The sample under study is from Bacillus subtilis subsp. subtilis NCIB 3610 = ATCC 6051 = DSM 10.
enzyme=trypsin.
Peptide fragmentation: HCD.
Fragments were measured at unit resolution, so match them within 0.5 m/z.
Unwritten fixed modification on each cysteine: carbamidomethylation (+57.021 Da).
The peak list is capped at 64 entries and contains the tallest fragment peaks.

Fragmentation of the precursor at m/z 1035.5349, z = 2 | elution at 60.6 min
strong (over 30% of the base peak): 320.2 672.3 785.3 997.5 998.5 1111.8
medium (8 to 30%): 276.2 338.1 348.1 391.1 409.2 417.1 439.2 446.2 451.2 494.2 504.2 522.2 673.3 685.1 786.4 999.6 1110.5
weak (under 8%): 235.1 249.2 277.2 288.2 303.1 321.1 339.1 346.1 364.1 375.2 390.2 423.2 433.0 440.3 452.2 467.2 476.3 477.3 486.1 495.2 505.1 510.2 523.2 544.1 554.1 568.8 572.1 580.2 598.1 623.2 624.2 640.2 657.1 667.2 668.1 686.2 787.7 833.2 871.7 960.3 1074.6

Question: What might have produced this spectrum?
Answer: {"SSYIAYFQLPDIPEASLR": "firm, 99%"}

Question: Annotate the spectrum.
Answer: 997.5 -> y9 | 785.3 -> y7 | 672.3 -> y6 | 320.2 -> b3-18 | 786.4 -> y7 iso1 | 1110.5 -> y10 | 338.1 -> b3 | 522.2 -> b5 | 451.2 -> b4 | 446.2 -> y4 | 504.2 -> b5-18 | 685.1 -> b6 | 494.2 -> a5 | 523.2 -> b5 iso1 | 667.2 -> b6-18 | 375.2 -> y3 | 288.2 -> y2 | 960.3 -> b8 | 423.2 -> a4